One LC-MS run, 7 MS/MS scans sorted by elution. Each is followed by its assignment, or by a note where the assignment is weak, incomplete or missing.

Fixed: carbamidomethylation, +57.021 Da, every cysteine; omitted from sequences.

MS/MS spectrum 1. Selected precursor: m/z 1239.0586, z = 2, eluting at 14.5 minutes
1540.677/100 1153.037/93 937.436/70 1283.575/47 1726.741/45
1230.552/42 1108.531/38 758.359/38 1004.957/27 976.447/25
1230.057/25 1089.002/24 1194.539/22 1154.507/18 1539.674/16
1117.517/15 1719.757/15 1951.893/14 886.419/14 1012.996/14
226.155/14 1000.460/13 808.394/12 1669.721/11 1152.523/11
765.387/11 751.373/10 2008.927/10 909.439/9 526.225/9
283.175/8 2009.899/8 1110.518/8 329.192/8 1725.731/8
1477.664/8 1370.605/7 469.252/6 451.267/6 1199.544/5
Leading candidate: GDAGPAGPKGEP(ox)GSPGENGAP(ox)GQMGPR
Certainty: likely
Other contenders: none
Fragment ions: 226.16: internal PK, 283.18: internal GPK, 329.19: y3, 451.27: internal PAGPK, 526.23: b7, 751.37: b9, 758.36: y7, 808.39: b10, 886.42: y9, 909.44: a11, 937.44: b11, 976.45: y20^2, 1000.46: y10, 1004.96: y21^2, 1089.00: y23^2, 1117.52: y24^2, 1153.04: y25^2, 1194.54: b14, 1230.06: precursor-H2O^2, 1230.55: precursor-NH3^2, 1283.58: y13, 1370.61: y14, 1477.66: b17, 1540.68: y16, 1669.72: y17, 1719.76: b20, 1726.74: y18, 1951.89: y20, 2008.93: y21

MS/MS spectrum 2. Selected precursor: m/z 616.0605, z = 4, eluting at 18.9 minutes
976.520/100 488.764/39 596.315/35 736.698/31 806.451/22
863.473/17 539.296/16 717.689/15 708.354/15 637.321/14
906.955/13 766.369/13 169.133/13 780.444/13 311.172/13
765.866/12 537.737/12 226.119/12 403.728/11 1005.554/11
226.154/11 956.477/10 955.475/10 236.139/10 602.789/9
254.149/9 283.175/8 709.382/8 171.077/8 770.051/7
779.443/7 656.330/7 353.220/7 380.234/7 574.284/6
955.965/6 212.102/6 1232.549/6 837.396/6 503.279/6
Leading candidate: GPVGPSGPPGKDGTSGHP(ox)GPIGPP(ox)GPR
Certainty: likely
Other contenders: none
Fragment ions: 171.08: internal P(ox)G, 226.15: a3, 236.14: b3-H2O, 254.15: b3, 283.18: a4, 311.17: b4, 403.73: y8^2, 488.76: y10^2, 539.30: y5, 596.32: y6, 637.32: y20^3, 656.33: y21^3, 708.35: y15^2, 717.69: y23^3, 736.70: y24^3, 765.87: y16^2, 766.37: y16^2 M+1, 806.45: y8, 863.47: y9, 906.96: y19^2, 955.48: y20^2, 976.52: y10

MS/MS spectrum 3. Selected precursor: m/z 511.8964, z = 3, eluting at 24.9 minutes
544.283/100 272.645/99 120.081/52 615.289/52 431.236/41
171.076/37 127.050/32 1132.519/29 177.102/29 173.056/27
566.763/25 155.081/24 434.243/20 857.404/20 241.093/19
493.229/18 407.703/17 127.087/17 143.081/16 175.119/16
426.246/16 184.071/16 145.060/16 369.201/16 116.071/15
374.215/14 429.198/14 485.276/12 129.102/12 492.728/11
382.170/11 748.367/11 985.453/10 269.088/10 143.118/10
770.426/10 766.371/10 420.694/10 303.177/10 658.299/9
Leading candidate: GDGGPP(ox)GMTGFP(ox)GAAGR
Certainty: unlikely
Other contenders: none
Fragment ions: 120.08: F immonium, 127.09: internal GP-CO, 143.08: internal AA, 145.06: a2, 155.08: internal GP, 171.08: internal P(ox)G, 173.06: b2, 175.12: y1, 269.09: b4-H2O, 272.65: y6^2, 303.18: y3, 374.22: y4, 431.24: y5, 544.28: y6, 566.76: y12-H2O^2, 615.29: y13-H2O^2, 748.37: y8, 1132.52: y12-H2O

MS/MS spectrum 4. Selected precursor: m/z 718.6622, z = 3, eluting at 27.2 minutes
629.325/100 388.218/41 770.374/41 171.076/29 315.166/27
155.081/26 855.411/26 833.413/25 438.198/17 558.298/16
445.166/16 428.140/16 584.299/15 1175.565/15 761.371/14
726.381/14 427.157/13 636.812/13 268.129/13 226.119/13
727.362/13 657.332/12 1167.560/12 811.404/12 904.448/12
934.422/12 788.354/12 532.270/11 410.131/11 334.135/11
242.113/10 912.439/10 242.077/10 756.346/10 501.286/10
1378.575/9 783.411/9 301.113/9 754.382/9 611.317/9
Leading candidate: GSDGQP(ox)GPP(ox)GPP(ox)GTAGFPGSP(ox)GAK
Certainty: unlikely
Other contenders: none
Fragment ions: 155.08: internal GP, 171.08: internal P(ox)G, 242.08: b3-H2O, 242.11: internal QP(ox), 268.13: internal P(ox)GP, 301.11: internal DGQ, 315.17: y7^2, 388.22: y4, 427.16: b5-H2O, 428.14: b5-NH3, 438.20: internal P(ox)GPP(ox)G, 445.17: b5, 532.27: y6, 611.32: y7-H2O, 629.33: y7, 636.81: y14^2, 761.37: y17-H2O^2, 770.37: y17^2, 833.41: y9, 855.41: y19^2, 904.45: y10, 1175.57: y13, 1378.58: b16

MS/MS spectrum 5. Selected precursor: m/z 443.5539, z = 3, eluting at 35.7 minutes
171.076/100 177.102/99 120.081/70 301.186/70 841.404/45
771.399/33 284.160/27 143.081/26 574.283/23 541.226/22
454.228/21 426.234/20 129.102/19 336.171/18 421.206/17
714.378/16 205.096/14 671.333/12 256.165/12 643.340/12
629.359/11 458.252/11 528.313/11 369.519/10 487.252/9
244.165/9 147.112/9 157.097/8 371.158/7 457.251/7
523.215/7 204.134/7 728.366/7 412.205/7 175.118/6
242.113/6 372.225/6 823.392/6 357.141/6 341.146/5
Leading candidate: GFP(ox)GLP(ox)GPSGEPGK
Certainty: likely
Other contenders: none
Fragment ions: 120.08: F immonium, 129.10: y1-H2O, 143.08: internal P(ox)G-CO, 147.11: y1, 171.08: internal P(ox)G, 177.10: a2, 204.13: y2, 205.10: b2, 242.11: internal GPS, 284.16: y3-NH3, 301.19: y3, 336.17: y7^2, 341.15: internal GEPG, 371.16: internal PSGE, 421.21: y9^2, 454.23: internal P(ox)GLP(ox)G, 487.25: y5, 541.23: internal P(ox)GPSGE, 574.28: y6, 671.33: y7, 823.39: y9-H2O, 841.40: y9

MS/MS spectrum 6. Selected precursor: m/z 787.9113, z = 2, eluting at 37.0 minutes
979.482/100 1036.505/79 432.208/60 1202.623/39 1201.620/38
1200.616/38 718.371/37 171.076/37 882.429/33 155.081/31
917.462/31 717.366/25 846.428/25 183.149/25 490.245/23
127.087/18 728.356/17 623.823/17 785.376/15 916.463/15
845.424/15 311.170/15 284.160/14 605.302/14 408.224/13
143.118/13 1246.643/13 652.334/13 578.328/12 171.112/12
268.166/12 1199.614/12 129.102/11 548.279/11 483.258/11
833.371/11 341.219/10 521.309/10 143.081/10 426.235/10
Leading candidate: GLTGPIGPPGPAGAP(ox)GDK
Certainty: likely
Other contenders: none
Fragment ions: 127.09: internal GP-CO, 129.10: y1-H2O, 143.08: internal P(ox)G-CO, 143.12: a2, 155.08: internal GP, 171.08: internal P(ox)G, 171.11: b2, 268.17: internal GPI, 311.17: b4-H2O, 408.22: b5-H2O, 426.24: b5, 432.21: y4, 490.25: y11^2, 521.31: b6-H2O, 578.33: b7-H2O, 623.82: y14^2, 652.33: y15^2, 728.36: y8, 785.38: y9, 882.43: y10, 979.48: y11, 1036.51: y12, 1246.64: y14

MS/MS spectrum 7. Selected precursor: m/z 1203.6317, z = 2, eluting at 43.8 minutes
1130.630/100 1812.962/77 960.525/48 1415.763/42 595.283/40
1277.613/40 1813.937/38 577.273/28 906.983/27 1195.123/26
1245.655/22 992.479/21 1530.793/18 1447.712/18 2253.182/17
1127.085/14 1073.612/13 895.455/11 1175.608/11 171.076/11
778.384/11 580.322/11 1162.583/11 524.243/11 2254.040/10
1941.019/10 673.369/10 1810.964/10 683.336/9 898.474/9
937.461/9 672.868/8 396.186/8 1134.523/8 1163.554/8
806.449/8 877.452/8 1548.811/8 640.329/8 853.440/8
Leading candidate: GPPGSAGAPGKDGLNGLPGPIGPP(ox)GPR
Certainty: unlikely
Other contenders: GPPGSAGAPGKDGLNGLP(ox)GPIGPPGPR - unlikely; GPPGSAGAPGKDGLNGLPGP(ox)IGPPGPR - unlikely
Fragment ions, assuming the first: 171.08: internal P(ox)G, 396.19: b5, 524.24: b7, 577.27: b8-H2O, 595.28: b8, 806.45: y8, 877.45: b11, 960.53: y10, 992.48: b12, 1073.61: y11, 1130.63: y12, 1162.58: b14, 1195.12: precursor-NH3^2

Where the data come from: The sample was taken from Homo sapiens. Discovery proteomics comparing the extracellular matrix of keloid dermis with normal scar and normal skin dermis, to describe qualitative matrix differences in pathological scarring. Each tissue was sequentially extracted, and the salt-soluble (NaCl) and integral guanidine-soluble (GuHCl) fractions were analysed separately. Recorded for this sample: material: dermis (de-epithelialized skin); extract: 4 M guanidine hydrochloride (integral ECM fraction). Proteins were proteolysed with trypsin. Instrument: Q Exactive.